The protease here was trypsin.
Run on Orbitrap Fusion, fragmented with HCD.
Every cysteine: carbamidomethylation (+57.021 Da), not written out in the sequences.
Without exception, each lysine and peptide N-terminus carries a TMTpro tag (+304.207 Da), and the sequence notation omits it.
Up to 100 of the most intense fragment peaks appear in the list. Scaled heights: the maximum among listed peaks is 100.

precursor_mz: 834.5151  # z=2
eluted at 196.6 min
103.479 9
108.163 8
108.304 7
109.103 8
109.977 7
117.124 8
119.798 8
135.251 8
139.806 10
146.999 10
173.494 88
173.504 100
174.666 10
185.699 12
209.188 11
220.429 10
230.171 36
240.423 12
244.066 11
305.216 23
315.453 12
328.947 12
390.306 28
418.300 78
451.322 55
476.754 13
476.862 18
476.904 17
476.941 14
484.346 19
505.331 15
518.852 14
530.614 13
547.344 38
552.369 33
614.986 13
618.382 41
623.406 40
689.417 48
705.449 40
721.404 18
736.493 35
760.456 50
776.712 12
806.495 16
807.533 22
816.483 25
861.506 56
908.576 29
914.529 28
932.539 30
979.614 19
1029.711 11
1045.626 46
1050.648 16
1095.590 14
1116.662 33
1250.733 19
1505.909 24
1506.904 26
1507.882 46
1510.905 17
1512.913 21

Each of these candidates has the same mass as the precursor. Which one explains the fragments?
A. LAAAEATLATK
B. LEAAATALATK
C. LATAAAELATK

Option B, LEAAATALATK. The b and y ions that match come to 11 for A, 18 for B and 9 for C.

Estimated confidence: 0.99
Ions assigned: 451.322 [y1], 552.369 [y2], 623.406 [y3], 736.493 [y4], 807.533 [y5], 908.576 [y6], 979.614 [y7], 1050.648 [y8], 1250.733 [y10], 418.300 [b1], 547.344 [b2], 618.382 [b3], 689.417 [b4], 760.456 [b5], 861.506 [b6], 932.539 [b7], 1045.626 [b8], 1116.662 [b9], 914.529 [b7-18], 390.306 [a1], 305.216 [tag ion]